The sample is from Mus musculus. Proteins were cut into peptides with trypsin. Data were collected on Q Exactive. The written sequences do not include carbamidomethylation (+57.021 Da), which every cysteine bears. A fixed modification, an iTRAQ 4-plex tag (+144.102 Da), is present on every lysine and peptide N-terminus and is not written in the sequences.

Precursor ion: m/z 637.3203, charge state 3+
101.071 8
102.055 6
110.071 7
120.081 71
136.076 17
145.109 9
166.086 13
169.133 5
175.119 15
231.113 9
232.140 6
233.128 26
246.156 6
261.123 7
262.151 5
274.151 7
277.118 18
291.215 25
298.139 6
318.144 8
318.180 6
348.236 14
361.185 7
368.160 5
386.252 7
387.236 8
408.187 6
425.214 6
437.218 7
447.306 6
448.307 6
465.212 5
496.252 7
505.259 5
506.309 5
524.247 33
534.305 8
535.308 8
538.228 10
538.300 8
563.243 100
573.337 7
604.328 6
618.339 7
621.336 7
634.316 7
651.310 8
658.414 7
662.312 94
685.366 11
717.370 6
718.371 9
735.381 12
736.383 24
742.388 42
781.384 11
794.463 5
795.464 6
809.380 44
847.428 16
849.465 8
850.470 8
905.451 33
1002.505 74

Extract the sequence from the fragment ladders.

The precursor, m/z 637.3203 with charge state 3+, has neutral mass 1908.939 Da.

With water plus a proton (19.018) as the starting point, the y ladder from the C-terminus reads:
y1 175.119: +156.101 = R
y2 262.151: +87.032 = S
y3 425.214: +163.063 = Y
y4 538.300: +113.086 = L/I
y5 685.366: +147.066 = F
y6 742.388: +57.022 = G
y7 905.451: +163.063 = Y
y8 1002.505: +97.054 = P
What remains between the final y ion and the whole peptide (MH+)? 907.44 = residues left unassigned

b series (read from the N-terminus; start 1.007, a proton):
b1 246.156: +245.149 = T with the terminal +144.10
b2 361.185: +115.029 = D
b4 563.243: +202.058 = perhaps A + M, or D + S (order unknown)
b5 662.312: +99.069 = V
b6 809.380: +147.068 = F

The complement of y 1002.505 lies 99.07 from b 809.380: V

The steps fix TD[202.058 Da]VFVPYGFLYSR, where a mass stands for residues that they leave open. Each L may be isoleucine.

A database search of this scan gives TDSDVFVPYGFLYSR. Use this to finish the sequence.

202.058 Da is SD, whose residues add up to 202.059.
The peptide's calculated mass is 1908.938 Da.

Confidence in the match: 0.99
Marked peaks:
120.081 imm F
136.076 imm Y
145.109 cleaved tag
175.119 y1
233.128 int. PY-CO
246.156 b1
261.123 int. PY
262.151 y2
318.144 int. PYG
318.180 int. GFL
361.185 b2
368.160 int. YGF
408.187 y3-NH3
425.214 y3
465.212 int. PYGF
538.300 y4
563.243 b4
634.316 a5
662.312 b5
685.366 y5
742.388 y6
781.384 a6
809.380 b6
905.451 y7
1002.505 y8